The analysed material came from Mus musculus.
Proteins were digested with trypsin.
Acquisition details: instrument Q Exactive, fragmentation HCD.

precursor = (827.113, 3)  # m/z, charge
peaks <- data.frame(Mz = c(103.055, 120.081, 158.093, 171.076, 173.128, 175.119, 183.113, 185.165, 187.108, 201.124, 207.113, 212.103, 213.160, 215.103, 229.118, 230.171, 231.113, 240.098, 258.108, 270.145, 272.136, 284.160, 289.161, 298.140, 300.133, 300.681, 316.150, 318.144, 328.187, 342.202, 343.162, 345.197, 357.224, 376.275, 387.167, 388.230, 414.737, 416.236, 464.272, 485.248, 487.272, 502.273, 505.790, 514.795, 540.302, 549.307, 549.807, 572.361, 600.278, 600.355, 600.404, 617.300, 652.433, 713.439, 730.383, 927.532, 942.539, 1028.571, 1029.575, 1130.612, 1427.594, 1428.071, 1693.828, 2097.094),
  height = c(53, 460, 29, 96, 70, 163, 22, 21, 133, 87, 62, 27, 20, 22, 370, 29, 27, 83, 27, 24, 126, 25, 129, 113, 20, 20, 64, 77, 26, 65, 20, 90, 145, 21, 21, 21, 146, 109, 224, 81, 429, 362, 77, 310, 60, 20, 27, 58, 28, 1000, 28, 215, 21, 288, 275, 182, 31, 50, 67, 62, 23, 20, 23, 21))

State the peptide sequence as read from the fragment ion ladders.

The precursor at m/z 827.113, charge 3+, has a neutral mass of 2478.317 Da.

Beginning at water plus a proton (19.018), read the y ions from the C-terminus:
y1 175.119: +156.101 = R
y2 289.161: +114.042 = N
y3 388.230: +99.069 = V
y4 502.273: +114.043 = N
y5 617.300: +115.027 = D
y6 730.383: +113.083 = L/I
y8 942.539: +212.156 = a gap, perhaps L/I + V
y9 1029.575: +87.036 = S
y10 1130.612: +101.037 = T
MH+ - last y ion: 1348.71 = unidentified residues

b series read N-terminus first; origin at a proton (1.007):
b1 345.197: +344.190 = D with the terminal +229.16
b2 416.236: +71.039 = A
b3 487.272: +71.036 = A
b4 600.355: +113.083 = L/I
b5 713.439: +113.084 = L/I
b7 927.532: +214.093 = a gap, perhaps D + V

From b 927.532, y 1130.612 and the neutral mass: 422.19 = unidentified residues

Together the steps give [+229.1629]-DAALL(214.093 Da)(422.19 Da)TS(212.156 Da)LDNVNR, with each open stretch written as its mass. L is written for L/I.

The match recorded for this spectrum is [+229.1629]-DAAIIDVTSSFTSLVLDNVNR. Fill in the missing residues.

The gap of 214.093 is DV, calculated 214.095.
The gap of 422.19 is TSSF, calculated 422.180.
The gap of 212.156 is LV, calculated 212.152.
Its calculated mass is 2478.317 Da, and the precursor gives 2478.317.

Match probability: 99%
Identified fragments: {"175.119": "y1", "289.161": "y2", "388.230": "y3", "502.273": "y4", "617.300": "y5", "730.383": "y6", "942.539": "y8", "1029.575": "y9", "1130.612": "y10", "345.197": "b1", "416.236": "b2", "487.272": "b3", "600.355": "b4", "713.439": "b5", "927.532": "b7", "158.093": "y1-NH3", "272.136": "y2-NH3", "485.248": "y4-NH3", "600.278": "y5-NH3", "572.361": "a4", "173.128": "int VT-CO", "183.113": "int VT-H2O", "185.165": "int LV-CO", "187.108": "int DV-CO", "201.124": "int VT", "213.160": "int LV", "215.103": "int DV", "229.118": "int ID", "298.140": "int DVT-H2O", "316.150": "int DVT", "328.187": "int IDV", "342.202": "int IID", "343.162": "int LDN", "120.081": "immonium F", "230.171": "tag ion"}